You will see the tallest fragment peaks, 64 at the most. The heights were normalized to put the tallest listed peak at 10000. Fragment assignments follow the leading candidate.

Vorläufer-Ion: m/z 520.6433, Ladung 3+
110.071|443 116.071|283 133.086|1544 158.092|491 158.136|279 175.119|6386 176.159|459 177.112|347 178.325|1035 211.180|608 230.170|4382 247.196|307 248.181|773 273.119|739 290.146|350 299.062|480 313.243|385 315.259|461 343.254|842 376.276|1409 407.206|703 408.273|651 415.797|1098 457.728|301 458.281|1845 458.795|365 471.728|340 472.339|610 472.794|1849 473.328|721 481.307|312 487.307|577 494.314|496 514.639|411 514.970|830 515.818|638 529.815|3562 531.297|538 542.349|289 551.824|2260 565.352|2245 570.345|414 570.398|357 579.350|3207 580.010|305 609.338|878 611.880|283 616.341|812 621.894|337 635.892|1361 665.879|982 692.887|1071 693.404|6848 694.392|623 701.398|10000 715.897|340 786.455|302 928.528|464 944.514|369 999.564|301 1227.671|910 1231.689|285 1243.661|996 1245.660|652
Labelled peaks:
y1 +R 175.119
y2 +D 290.146
y5 +NVL 616.341
y7^2 +K[+229.1629]E 551.824
y8^2 +D 609.338
b1 +[+229.1629]-L 343.254
b2 +D 458.281
b3^2 +K[+229.1629] 408.273
b4^2 +E 472.794
b5^2 +N 529.815
b6^2 +V 579.350
b7^2 +L 635.892
b8^2 +D 693.404
y1-NH3 158.092
y2-NH3 273.119
b6-H2O^2 570.345
a1 315.259
parent-H2O^3 514.639
parent-NH3^3 514.970
int(K[+229.1629]E) 487.307
intact tag 230.170
Ranked matches:
- [+229.1629]-LDK[+229.1629]ENVLDR - 0.99
Modifications: a TMT 6/10/11-plex tag on the N-terminus and a TMT 6/10/11-plex tag on K3
Formula: C62[13C]8H120N16[15N]2O21
Bond coverage: 8 of 8
Source protein: Tropomyosin alpha-3 chain (Tpm3, P21107)
Residues: 14-22
Protein's organism: Mus musculus

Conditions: The origin of the sample is Mus musculus. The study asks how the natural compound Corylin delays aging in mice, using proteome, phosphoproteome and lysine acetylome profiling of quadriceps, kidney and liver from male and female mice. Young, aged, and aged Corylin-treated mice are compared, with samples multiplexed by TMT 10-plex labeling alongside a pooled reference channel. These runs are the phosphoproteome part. Proteolysis: trypsin. Instrument: Orbitrap Fusion Lumos.